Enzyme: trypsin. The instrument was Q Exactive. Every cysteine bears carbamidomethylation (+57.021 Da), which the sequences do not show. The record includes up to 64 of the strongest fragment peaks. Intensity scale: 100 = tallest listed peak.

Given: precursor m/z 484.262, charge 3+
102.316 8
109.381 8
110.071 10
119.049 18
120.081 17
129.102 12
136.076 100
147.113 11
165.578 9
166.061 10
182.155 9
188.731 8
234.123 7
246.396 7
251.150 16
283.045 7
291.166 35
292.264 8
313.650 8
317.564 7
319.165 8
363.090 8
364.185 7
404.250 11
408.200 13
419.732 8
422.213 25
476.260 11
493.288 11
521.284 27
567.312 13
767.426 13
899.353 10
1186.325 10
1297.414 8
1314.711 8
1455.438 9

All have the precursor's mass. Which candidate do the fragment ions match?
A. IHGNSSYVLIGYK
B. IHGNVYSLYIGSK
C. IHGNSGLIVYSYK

B; IHGNVYSLYIGSK. Match counts for b and y ions: 3 for A, 8 for B and 3 for C.

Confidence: firm
Peak assignments:
147.113  y1
291.166  y3
404.250  y4
567.312  y5
767.426  y7
251.150  b2
422.213  b4
521.284  b5
129.102  y1-H2O
493.288  a5
364.185  int(YSL)
408.200  int(HGNV)
110.071  imm. H
136.076  imm. Y